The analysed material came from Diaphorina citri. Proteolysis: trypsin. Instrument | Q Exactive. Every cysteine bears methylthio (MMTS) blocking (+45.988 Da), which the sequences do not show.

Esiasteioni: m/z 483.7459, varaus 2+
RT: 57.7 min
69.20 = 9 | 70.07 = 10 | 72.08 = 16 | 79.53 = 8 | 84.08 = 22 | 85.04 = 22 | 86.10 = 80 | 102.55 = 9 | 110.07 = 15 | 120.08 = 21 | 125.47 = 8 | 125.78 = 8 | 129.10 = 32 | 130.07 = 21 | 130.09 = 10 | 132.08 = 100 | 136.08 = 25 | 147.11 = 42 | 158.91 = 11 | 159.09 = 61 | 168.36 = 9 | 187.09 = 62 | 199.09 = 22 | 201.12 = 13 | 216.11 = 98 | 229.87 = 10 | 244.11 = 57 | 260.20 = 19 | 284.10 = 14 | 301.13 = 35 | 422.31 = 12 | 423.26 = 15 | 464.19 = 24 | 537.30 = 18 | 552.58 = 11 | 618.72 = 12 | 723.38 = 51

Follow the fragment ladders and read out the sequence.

For precursor m/z 483.7459 and charge 2+: neutral mass 965.477 Da.

For the y series, read from the C-terminus and start from water plus a proton (19.018):
y1 147.11: +128.09 = K
y2 260.20: +113.09 = L/I
y3 423.26: +163.06 = Y
y4 537.30: +114.04 = N
y5 723.38: +186.08 = W
From the final y ion to the full peptide (MH+): 243.10 = a gap, perhaps D + K, or D + Q, or E + N, or G + W

From these steps alone: <gap 243.10>WNYLK. Each L may be isoleucine.

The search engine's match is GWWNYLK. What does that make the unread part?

The gap of 243.10 is GW, calculated 243.101.
Calculated mass 965.476 Da; observed 965.477 Da.

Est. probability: 99%
Fragment matches: 216.11 a2 | 86.10 immonium L/I | 159.09 immonium W | 244.11 b2 | 723.38 y5 | 147.11 y1 | 301.13 int(WN) | 129.10 y1-H2O | 136.08 immonium Y | 464.19 int(WNY) | 84.08 immonium K-NH3 | 260.20 y2 | 537.30 y4 | 423.26 y3 | 130.09 y1-NH3